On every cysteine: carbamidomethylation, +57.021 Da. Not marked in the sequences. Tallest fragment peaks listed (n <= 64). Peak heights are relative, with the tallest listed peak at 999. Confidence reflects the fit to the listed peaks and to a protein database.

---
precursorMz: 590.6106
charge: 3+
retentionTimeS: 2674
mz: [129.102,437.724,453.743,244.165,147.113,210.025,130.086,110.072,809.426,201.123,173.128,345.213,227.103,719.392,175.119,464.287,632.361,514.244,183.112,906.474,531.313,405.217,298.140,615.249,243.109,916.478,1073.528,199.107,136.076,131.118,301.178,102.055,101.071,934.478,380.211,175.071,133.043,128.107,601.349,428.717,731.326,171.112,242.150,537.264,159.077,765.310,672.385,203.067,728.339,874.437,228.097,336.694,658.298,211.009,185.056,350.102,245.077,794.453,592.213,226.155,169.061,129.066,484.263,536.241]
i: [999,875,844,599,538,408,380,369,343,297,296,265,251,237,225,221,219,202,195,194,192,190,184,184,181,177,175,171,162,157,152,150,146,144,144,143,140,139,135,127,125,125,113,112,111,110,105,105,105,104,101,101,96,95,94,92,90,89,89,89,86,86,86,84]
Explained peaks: 147.113 = y1 +K, 244.165 = y2 +P, 345.213 = y3 +T, 531.313 = y5 +SV, 632.361 = y6 +T, 719.392 = y7 +S, 934.478 = y10 +GGT, 201.123 = b2 +VT, 765.310 = b8, 129.102 = y1-18, 130.086 = y1-17, 226.155 = y2-18, 916.478 = y10-18, 183.112 = b2-18, 173.128 = a2, 243.109 = internal-GAGG, 350.102 = internal-SM[+15.9949]D
Sequence: VTASM[+15.9949]DSGAGGTSTSVTPK
P(correct): 0.99
Not ruled out: none
PTMs: oxidation on M5 | Precursor error: -2.8 ppm | Bond coverage: 9 of 18 | Measured neutral mass: 1768.810 Da

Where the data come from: organism=Homo sapiens. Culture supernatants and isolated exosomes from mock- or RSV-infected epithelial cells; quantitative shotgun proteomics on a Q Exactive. Peptides were generated by digestion with trypsin. MS2 fragmentation method: HCD.